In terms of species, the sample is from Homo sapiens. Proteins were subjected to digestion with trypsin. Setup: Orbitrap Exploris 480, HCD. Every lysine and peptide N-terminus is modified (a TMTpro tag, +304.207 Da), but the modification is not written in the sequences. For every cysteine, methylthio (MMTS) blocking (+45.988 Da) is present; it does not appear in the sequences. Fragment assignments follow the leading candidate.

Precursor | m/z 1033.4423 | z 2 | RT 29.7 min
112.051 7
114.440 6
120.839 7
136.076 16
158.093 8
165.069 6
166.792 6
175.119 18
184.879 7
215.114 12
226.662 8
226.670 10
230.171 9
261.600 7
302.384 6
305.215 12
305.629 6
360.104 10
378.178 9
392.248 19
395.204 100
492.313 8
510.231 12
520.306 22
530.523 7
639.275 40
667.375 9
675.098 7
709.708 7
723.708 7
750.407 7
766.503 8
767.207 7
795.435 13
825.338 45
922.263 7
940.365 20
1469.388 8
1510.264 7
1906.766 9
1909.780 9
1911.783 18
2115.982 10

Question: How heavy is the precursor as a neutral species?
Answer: The value is 2064.870 Da, the product of (m/z − 1.00728) and 2.

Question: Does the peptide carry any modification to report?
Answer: No modification to report.

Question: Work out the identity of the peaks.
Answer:
175.12  y1 +R
395.20  y3 +YG
510.23  y4 +D
639.28  y5 +E
825.34  y7 +AD
940.37  y8 +D
392.25  b1 +S
520.31  b2 +Q
667.38  b3 +F
795.44  b4 +Q
158.09  y1-NH3
215.11  y2-NH3
378.18  y3-NH3
492.31  a2
360.10  internal DED
136.08  Imm-Y
305.22  whole tag

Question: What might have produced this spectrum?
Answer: SQFQESDDADEDYGR [0.99]

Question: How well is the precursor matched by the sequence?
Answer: Theoretical m/z = 1033.4489, thus error = -6.4 ppm.

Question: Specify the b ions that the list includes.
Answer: b1, b2, b3 and b4.

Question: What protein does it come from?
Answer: Nuclear ubiquitous casein and cyclin-dependent kinase substrate 1 (NUCKS1, Q9H1E3), residues 14 to 28.